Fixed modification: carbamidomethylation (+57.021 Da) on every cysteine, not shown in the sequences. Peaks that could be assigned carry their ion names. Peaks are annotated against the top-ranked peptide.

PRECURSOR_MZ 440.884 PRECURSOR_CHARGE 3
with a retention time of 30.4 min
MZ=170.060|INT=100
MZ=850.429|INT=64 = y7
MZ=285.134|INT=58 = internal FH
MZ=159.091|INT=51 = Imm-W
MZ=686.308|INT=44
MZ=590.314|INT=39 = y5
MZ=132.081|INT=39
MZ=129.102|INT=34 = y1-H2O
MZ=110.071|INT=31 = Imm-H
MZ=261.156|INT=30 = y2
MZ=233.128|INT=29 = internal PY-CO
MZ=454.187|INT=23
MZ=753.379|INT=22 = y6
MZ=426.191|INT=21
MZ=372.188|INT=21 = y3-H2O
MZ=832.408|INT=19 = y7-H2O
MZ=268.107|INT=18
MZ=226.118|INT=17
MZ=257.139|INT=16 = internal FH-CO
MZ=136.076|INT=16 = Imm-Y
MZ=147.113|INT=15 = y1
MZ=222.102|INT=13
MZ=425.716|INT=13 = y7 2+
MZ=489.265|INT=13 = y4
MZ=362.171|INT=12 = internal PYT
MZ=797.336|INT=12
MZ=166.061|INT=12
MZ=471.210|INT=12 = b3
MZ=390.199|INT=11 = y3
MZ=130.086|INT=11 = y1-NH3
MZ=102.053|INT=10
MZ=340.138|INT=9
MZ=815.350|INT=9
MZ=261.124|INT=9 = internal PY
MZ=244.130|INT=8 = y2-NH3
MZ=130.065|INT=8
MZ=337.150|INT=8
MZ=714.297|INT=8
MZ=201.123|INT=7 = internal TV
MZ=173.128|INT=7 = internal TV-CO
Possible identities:
  WFHPYTVENK	99%
Modified residues: none
Explained intensity: 61%
Cleavages seen: 7 of 9
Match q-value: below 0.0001
Neutral mass: 1319.630 Da
Residues the ladder does not order: W1-H3

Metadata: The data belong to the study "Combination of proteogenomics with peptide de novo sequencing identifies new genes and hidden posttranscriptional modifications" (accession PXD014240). The sample under study is from Sordaria macrospora. Sample conditions: strain: R19027 (wild type); genotype: wild type; genome: PRJNA391581; material: mycelium; time: 7 days; medium: BMM liquid medium; method: trypsin digestion, pH 8. The proteins underwent trypsin digestion.